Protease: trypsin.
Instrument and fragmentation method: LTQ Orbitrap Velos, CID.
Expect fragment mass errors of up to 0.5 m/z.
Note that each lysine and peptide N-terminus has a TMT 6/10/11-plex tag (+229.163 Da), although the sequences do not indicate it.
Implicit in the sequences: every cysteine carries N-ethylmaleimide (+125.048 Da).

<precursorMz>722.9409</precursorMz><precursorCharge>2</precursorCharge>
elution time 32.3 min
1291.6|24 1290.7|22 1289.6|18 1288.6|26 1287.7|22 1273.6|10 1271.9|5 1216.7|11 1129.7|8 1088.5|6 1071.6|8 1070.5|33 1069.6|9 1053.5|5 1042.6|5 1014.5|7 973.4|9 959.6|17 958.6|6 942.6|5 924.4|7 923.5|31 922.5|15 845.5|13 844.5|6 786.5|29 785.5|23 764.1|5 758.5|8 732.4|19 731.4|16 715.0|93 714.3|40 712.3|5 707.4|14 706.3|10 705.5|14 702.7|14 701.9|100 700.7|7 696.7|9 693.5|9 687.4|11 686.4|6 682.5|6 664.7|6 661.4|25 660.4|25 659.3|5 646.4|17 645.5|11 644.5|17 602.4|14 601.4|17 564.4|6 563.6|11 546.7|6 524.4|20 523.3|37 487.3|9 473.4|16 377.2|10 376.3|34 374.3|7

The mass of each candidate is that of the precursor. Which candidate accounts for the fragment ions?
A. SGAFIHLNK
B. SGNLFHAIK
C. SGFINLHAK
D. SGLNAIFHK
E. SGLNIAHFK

Choice E, SGLNIAHFK. Matched b and y fragment ions: 6 for A, 7 for B, 6 for C, 11 for D and 15 for E.

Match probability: 99%
Fragment annotation: 376.3 = y1, 523.3 = y2, 660.4 = y3, 731.4 = y4, 844.5 = y5, 958.6 = y6, 374.3 = b2, 487.3 = b3, 601.4 = b4, 785.5 = b6, 922.5 = b7, 1069.6 = b8, 686.4 = a5, 377.2 = y1 iso1